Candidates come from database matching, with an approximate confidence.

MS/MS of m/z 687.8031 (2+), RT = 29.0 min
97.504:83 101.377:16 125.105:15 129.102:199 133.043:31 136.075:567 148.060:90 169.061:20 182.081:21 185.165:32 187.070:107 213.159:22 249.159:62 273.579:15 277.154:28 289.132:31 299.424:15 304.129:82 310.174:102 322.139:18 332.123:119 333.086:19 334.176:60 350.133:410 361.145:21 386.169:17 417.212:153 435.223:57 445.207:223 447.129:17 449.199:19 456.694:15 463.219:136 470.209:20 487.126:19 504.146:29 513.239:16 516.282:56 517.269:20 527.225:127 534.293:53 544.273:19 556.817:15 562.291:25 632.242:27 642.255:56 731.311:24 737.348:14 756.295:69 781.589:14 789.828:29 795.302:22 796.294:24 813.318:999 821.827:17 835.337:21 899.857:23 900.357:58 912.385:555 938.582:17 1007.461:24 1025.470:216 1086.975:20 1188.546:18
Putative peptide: EGYLVGNDGCKYG
Certainty: very strong
Molecular formula: C59H87N15O21S; Theoretical neutral mass: 1373.5922 Da; Precursor error: -0.4 ppm; Explained intensity: 76%; Backbone bonds with an ion: 8 of 12; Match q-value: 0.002; Observed mass: 1373.592 Da
Interpreted peaks: 470.209 -> y4+ | 527.225 -> y5+ | 642.255 -> y6+ | 756.295 -> y7+ | 813.318 -> y8+ | 912.385 -> y9+ | 456.694 -> y9++ | 1025.470 -> y10+ | 513.239 -> y10++ | 1188.546 -> y11+ | 187.070 -> b2+ | 350.133 -> b3+ | 463.219 -> b4+ | 562.291 -> b5+ | 795.302 -> y8-H2O+ | 796.294 -> y8-NH3+ | 1007.461 -> y10-H2O+ | 169.061 -> b2-H2O+ | 332.123 -> b3-H2O+ | 445.207 -> b4-H2O+ | 544.273 -> b5-H2O+ | 322.139 -> a3+ | 435.223 -> a4+ | 534.293 -> a5+ | 185.165 -> int(LV-CO) | 213.159 -> int(LV) | 249.159 -> int(YL-CO) | 277.154 -> int(YL) | 289.132 -> int(GCK) | 334.176 -> int(GYL) | 386.169 -> int(VGND) | 136.075 -> Y immonium

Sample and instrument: Conditions of this sample: organism: Tityus metuendus; material: crude soluble venom; extract: multi-enzymatic limited digestion (trypsin, Glu-C, chymotrypsin); method: nanoLC-MS/MS, Q Exactive Plus, positive mode, DDA Top12. Note that fragmentation was by HCD.